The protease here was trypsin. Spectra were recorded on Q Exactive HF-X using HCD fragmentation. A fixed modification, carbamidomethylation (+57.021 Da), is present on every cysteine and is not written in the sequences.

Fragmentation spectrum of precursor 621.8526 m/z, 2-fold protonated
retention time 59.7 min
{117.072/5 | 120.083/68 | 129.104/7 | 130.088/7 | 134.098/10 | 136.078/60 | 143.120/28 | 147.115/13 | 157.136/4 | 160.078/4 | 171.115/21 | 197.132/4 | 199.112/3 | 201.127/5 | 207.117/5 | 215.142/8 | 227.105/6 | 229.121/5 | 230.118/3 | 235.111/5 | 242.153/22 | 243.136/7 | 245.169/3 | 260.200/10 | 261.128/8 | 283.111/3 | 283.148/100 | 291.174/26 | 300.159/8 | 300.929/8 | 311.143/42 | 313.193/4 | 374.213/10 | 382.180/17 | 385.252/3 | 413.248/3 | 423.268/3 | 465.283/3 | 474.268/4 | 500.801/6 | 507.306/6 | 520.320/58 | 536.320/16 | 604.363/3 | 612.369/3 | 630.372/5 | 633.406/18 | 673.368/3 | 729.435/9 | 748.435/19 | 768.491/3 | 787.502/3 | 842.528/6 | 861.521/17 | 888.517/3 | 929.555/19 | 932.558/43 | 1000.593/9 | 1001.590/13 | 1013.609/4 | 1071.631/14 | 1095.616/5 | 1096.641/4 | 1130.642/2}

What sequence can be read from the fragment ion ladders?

A neutral mass of 1241.691 Da follows from the precursor at m/z 621.8526 with charge 2+.

y series | from C-terminus | start H2O + H+ (19.018):
y1 147.115: +128.097 = K
y2 260.200: +113.085 = L/I
y3 423.268: +163.068 = Y
y4 520.320: +97.052 = P
y5 633.406: +113.086 = L/I
y6 748.435: +115.029 = D
y7 861.521: +113.086 = L/I
y8 932.558: +71.037 = A
y9 1095.616: +163.058 = Y
Between the last y ion and the whole peptide (MH+): 147.08 = F

b fragments, read from the N-terminus, starting with one proton (1.007):
b2 311.143: +310.136 = possibly F + Y (order not shown)
b3 382.180: +71.037 = A

FYALDIPYLK is the matched peptide, and its calculated mass is 1241.670 Da. The masses do not tell L from I, so that choice is not read from the ladders.

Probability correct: 0.99
Fragment matches:
ion	m/z
y1	147.115
y2	260.200
y3	423.268
y4	520.320
y5	633.406
y6	748.435
y7	861.521
y8	932.558
y9	1095.616
b2	311.143
b3	382.180
y1-H2O	129.104
y1-NH3	130.088
a2	283.148
int LD-CO	201.127
int YA-CO	207.117
int LD	229.121
int YA	235.111
int PY	261.128
int ALD	300.159
int IPY	374.213
int ALDI	413.248
imm(F)	120.083
imm(Y)	136.078